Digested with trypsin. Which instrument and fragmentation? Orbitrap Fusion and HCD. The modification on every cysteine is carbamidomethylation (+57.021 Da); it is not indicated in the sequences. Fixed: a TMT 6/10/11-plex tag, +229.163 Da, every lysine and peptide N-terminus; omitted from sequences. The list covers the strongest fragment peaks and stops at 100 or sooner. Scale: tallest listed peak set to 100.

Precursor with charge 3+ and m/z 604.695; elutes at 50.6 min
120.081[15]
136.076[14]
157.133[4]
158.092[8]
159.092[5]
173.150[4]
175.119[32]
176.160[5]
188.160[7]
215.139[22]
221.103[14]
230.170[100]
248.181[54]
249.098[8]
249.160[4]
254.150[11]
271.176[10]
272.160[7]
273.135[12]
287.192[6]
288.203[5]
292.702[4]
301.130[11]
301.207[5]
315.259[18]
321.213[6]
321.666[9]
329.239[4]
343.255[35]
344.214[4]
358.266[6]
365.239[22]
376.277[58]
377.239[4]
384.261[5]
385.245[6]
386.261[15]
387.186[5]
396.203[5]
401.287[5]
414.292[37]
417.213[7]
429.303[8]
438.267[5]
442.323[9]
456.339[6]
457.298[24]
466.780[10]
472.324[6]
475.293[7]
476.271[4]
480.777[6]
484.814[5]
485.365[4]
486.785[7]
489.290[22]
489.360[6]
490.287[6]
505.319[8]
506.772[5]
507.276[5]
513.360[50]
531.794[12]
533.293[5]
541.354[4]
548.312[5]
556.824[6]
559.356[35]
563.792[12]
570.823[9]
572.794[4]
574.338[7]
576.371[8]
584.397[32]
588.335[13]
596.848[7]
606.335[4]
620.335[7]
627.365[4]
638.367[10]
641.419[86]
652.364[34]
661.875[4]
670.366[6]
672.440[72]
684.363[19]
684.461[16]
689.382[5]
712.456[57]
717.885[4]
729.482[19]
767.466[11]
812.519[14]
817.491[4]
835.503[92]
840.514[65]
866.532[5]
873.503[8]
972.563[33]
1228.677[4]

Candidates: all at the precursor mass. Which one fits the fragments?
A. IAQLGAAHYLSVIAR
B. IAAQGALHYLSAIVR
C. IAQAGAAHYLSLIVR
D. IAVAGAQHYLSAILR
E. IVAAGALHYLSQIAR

(D)
Matched b and y fragment ions: 4 for A, 3 for B, 3 for C, 20 for D and 10 for E.

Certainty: 0.99
Fragment assignments: cleaved tag (230.170), y7 (835.503), b5 (641.419), y6 (672.440), b7 (840.514), b6 (712.456), b3 (513.360), b2 (414.292), y5 (559.356), b1 (343.255), y8 (972.563), y1 (175.119), b4 (584.397), b8^2 (489.290), a1 (315.259), a6 (684.461), Imm-Y (136.076), a7 (812.519), internal HY-28 (273.135), internal HY (301.130), internal LSA-18 (254.150), y2-17 (271.176), b9^2 (570.823), y1-17 (158.092), y8^2 (486.785), internal LSA (272.160), internal LSAI (385.245), y4 (472.324), b8-17^2 (480.777), y3 (401.287), y2 (288.203), y3-17 (384.261), y11 (1228.677), a3 (485.365), y11-17^2 (606.335), b11-18^2 (661.875), b10^2 (627.365), y7-18 (817.491)